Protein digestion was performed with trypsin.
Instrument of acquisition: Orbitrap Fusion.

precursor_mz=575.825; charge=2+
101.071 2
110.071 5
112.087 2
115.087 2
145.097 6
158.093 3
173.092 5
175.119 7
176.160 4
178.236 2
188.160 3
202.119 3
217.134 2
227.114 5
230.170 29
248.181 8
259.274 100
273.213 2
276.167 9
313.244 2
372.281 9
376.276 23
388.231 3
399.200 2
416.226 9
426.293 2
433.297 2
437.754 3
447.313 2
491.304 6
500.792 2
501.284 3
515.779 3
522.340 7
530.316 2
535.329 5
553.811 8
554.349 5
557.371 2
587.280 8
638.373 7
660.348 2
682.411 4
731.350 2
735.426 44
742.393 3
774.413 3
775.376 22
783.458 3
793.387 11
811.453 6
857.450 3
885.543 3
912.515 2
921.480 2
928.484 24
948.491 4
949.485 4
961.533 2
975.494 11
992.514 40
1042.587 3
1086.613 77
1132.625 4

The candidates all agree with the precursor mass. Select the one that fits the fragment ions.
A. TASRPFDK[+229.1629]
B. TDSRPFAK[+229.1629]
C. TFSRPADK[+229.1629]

Option A.

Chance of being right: 0.98
Ion assignments: imm R-NH3 (112.087) | a(2) (145.097) | b(2) (173.092) | tag ion (230.170) | y(1) (376.276) | a(4) (388.231) | b(4)-NH3 (399.200) | b(4) (416.226) | y(5)-NH3^2 (437.754) | y(2) (491.304) | y(3) (638.373) | b(6) (660.348) | y(4) (735.426) | b(7) (775.376) | y(6)-NH3 (961.533)